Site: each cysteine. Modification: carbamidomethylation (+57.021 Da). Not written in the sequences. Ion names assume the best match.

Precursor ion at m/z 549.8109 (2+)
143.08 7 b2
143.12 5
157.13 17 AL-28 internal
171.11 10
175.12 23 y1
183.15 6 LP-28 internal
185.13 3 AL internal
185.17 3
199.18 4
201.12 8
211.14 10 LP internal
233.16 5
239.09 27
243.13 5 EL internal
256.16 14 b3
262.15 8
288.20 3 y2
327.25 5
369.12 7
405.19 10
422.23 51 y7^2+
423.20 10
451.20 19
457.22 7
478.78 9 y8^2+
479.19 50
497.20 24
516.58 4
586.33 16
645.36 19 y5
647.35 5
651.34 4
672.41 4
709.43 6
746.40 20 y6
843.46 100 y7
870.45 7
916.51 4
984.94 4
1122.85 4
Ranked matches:
1. AALPTLN(+0.98)ELR 95%
Matched intensity: 52%; Cleavages seen: 6 of 9; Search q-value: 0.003; Order not shown by the fragments: L6-E8

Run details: The digesting enzyme was trypsin. The instrument was Q Exactive.